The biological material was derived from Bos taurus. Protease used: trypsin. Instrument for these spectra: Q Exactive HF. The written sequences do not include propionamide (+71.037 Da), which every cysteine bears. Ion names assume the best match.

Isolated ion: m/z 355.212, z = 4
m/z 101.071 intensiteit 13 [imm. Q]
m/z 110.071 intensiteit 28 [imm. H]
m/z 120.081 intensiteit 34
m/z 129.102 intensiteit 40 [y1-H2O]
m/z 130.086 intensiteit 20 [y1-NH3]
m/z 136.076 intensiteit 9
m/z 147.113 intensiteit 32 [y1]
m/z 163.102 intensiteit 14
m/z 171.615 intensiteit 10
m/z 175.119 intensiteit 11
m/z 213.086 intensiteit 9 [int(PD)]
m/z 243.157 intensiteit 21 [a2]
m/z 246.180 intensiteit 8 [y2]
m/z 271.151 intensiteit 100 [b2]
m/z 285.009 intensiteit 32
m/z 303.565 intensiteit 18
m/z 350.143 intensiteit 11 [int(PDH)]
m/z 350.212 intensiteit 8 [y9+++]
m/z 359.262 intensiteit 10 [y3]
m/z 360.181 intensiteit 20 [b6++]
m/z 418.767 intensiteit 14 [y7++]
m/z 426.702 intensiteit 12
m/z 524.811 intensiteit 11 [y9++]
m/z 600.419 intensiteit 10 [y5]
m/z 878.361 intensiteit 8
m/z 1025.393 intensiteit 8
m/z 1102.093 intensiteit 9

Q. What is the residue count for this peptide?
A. Residue count: 12.

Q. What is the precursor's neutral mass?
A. Taking the proton mass 1.00728 off the m/z and then multiplying by 4 gives 1416.819 Da.

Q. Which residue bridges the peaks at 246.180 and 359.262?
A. Observed difference: 113.082. Matching residue: leucine or isoleucine (L/I). Residue mass: 113.084.

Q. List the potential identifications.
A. RNVPDHVLQLVK [99%]